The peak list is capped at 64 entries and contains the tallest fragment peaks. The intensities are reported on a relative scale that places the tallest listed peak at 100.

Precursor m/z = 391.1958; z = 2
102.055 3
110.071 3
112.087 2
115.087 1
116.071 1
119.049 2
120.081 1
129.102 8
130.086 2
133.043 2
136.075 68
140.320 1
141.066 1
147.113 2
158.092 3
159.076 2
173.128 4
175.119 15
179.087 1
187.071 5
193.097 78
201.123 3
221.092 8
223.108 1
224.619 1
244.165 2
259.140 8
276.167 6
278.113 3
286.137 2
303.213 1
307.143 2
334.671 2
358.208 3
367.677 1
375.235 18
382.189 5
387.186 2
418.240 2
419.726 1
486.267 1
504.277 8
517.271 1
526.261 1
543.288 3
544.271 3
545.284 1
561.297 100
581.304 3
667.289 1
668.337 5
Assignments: 561.297 y5; 193.097 a2; 136.075 imm Y; 375.235 y3; 175.119 y1; 504.277 y4; 221.092 b2; 259.140 y2-NH3; 276.167 y2; 382.189 prec-H2O²⁺; 187.071 internal GE; 173.128 internal VT-CO; 543.288 y5-H2O; 544.271 y5-NH3; 102.055 imm E; 158.092 y1-NH3; 358.208 y3-NH3; 278.113 b3; 201.123 internal VT; 387.186 internal GEVT; 159.076 internal GE-CO; 286.137 internal GEV; 112.087 imm R-NH3; 486.267 y4-H2O
Peptide: GYGEVTR (0.99)
Modifications: none
Chemical formula: C33H52N10O12
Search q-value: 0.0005
Protein match: Mitochondrial import inner membrane translocase subunit Tim21 (TIMM21, Q9BVV7)
Location: 165-171
Measured neutral mass: 780.377 Da

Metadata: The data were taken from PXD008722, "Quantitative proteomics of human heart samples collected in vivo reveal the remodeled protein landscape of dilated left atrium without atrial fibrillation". Material from Homo sapiens was analysed. Conditions of this sample: material: right atrium biopsy; clinical group: mitral valve regurgitation; fraction: 10. Enzymatic digestion was performed using trypsin. Mass spectrometer Q Exactive, fragmentation HCD.